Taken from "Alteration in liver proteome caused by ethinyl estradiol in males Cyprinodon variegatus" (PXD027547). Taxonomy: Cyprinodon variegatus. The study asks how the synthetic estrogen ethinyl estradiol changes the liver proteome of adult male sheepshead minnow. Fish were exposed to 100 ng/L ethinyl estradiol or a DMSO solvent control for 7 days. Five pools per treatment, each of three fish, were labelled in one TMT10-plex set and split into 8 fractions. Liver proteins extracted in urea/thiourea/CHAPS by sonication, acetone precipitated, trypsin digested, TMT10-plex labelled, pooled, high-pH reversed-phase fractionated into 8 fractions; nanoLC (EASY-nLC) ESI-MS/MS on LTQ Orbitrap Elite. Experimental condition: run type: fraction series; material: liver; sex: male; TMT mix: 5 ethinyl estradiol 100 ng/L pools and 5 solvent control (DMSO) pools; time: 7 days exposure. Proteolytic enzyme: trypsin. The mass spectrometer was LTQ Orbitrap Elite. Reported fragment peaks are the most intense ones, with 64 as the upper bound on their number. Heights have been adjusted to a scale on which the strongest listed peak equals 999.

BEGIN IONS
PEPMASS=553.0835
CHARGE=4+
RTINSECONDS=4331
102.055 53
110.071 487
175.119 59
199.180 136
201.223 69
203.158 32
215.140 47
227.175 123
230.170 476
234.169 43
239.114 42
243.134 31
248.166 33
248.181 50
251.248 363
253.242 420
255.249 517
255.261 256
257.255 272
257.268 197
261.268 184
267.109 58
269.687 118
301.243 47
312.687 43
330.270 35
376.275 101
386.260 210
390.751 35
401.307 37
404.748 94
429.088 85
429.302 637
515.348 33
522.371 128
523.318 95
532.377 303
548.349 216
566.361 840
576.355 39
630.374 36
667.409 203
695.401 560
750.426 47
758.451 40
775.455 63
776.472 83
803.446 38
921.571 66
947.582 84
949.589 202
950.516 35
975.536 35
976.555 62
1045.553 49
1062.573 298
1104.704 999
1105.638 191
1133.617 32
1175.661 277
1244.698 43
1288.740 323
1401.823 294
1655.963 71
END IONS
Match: AK[+229.1629]HEILLISAEQDK[+229.1629]R
Reliability: very high
Runners-up: none in contention
PTMs: a TMT 6/10/11-plex tag on K2 and a TMT 6/10/11-plex tag on K14 | Formula: C92[13C]8H171N25[15N]2O28 | Monoisotopic mass: 2208.2996 Da | Precursor error: +2.4 ppm | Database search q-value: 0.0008 | Taxon: Cyprinodon variegatus | Measured neutral mass: 2208.305 Da
Assigned peaks: 102.055 = immonium E, 110.071 = immonium H, 175.119 = y1, 199.180 = int(IL-CO), 215.140 = int(EI-CO), 227.175 = int(IL), 230.170 = intact tag, 239.114 = int(HE-CO), 243.134 = int(EI), 267.109 = int(HE), 401.307 = a2, 404.748 = b5++, 429.302 = b2, 515.348 = y2-NH3, 532.377 = y2, 548.349 = b3-H2O, 566.361 = b3, 630.374 = y3-NH3, 667.409 = a4, 695.401 = b4, 775.455 = y4, 921.571 = b6, 975.536 = y6, 1045.553 = y7-NH3, 1062.573 = y7, 1175.661 = y8, 1288.740 = y9, 1401.823 = y10